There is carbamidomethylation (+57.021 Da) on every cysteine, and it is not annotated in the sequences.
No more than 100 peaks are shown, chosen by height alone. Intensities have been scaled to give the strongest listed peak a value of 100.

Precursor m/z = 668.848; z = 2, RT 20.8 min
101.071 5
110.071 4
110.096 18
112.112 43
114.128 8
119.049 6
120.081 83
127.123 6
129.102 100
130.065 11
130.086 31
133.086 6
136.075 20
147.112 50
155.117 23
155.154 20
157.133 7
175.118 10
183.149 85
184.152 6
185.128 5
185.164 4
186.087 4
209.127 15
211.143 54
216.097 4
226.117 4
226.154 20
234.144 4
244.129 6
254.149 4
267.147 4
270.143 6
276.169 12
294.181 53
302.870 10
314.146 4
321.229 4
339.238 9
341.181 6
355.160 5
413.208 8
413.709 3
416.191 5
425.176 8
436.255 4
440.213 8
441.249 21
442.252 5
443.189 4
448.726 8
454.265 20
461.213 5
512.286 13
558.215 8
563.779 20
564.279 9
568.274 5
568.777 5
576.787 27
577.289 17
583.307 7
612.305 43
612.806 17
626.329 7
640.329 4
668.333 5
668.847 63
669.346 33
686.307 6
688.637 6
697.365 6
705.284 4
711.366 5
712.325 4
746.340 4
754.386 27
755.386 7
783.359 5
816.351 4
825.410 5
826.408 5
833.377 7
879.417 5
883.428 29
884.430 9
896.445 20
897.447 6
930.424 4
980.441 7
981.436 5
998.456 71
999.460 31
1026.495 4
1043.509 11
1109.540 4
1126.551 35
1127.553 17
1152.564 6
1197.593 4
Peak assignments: y1 (147.112), y2 (294.181), y3 (441.249), y4 (512.286), y5 (626.329), y6 (697.365), y7 (754.386), y8 (883.428), y9 (998.456), y10 (1126.551), y10^2 (563.779), y11 (1197.593), b2 (211.143), b3 (339.238), b4 (454.265), b5 (583.307), b6 (640.329), b7 (711.366), b8 (825.410), b8^2 (413.208), b9 (896.445), b9^2 (448.726), b10 (1043.509), y1-H2O (129.102), y1-NH3 (130.086), y2-H2O (276.169), y9-H2O (980.441), b3-H2O (321.229), b4-H2O (436.255), b9-NH3 (879.417), b9-NH3^2 (440.213), b10-NH3 (1026.495), a1 (112.112), a2 (183.149), precursor^2 (668.847), internal AN (186.087), internal KD (244.129), internal GANA (314.146), imm. F (120.081), a2 M+1 (184.152), b8^2 M+1 (413.709), y3 M+1 (442.252), y10^2 M+1 (564.279), precursor^2 M+1 (669.346), y7 M+1 (755.386), b8 M+1 (826.408), y8 M+1 (884.430), b9 M+1 (897.447), y9-H2O M+1 (981.436), y9 M+1 (999.460), y10 M+1 (1127.553)
Peptide: [Delta:H(2)C(2)]-IAKDEGANAFFK (very low)

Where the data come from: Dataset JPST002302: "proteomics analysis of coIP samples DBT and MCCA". Species sampled: Mus musculus. Recorded for this sample: genotype: wild type; treatment: anti-MCCA antibody pull-down. Proteolysis was carried out with trypsin. These are HCD spectra acquired on Q Exactive.